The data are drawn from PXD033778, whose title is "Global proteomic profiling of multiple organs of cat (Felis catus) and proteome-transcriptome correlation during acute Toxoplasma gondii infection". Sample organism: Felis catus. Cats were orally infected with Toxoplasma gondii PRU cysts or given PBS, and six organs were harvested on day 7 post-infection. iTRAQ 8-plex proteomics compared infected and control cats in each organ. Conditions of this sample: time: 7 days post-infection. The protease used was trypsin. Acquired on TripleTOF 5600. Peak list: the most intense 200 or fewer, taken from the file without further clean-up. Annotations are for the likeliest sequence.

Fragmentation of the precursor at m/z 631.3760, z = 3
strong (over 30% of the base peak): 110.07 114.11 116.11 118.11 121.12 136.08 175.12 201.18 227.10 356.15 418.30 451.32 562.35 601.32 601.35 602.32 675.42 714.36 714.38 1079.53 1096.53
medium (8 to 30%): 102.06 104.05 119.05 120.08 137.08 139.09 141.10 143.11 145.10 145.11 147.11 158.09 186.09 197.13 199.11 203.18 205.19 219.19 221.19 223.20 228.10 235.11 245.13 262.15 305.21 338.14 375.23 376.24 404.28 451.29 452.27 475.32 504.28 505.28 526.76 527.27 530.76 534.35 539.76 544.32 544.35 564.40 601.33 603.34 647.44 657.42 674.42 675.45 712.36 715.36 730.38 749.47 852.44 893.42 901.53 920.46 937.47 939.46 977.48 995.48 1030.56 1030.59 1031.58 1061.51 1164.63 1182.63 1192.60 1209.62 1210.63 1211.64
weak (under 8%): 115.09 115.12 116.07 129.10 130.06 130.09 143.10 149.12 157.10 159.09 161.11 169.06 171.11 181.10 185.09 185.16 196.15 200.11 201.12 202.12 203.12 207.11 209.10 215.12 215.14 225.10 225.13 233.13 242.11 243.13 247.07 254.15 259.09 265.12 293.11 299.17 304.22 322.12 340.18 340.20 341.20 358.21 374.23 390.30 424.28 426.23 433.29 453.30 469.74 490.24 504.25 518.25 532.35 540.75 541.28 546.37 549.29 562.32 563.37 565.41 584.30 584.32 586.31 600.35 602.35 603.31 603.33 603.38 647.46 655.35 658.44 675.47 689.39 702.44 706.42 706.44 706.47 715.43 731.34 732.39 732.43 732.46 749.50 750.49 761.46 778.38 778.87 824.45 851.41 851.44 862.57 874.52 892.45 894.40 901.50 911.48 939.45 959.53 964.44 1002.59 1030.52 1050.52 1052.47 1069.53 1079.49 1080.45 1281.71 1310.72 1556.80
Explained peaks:
451.32 → y1 +K(itraq8)
564.40 → y2 +L
749.47 → y4 +GQ
862.57 → y5 +I
418.30 → b1 +(itraq8)-L
475.32 → b2 +G
562.35 → b3 +S
675.42 → b4 +L
901.53 → b6 +PE
1030.56 → b7 +E
732.46 → y4-17
600.35 → y8-18^2
544.35 → b3-18
657.42 → b4-18
1310.72 → b10-18
390.30 → a1
534.35 → a3
647.44 → a4
102.06 → E immonium
114.11 → reporter ion
115.12 → reporter ion
116.11 → reporter ion
118.11 → reporter ion
121.12 → reporter ion
Sequence: (itraq8)-LGSLPEEIGQLK(itraq8) (high, 99%)
Modified residues: an iTRAQ 8-plex tag on the N-terminus and an iTRAQ 8-plex tag on K12
Elemental formula: C71[13C]14H146N20[15N]2O25
Monoisotopic mass: 1891.1240 Da
Precursor error: -9.4 ppm
Matched intensity: 23%
Backbone bonds with an ion: 9 of 11
Species: Felis catus
Observed mass: 1891.106 Da
Order taken from the database: P5-E6, G9-Q10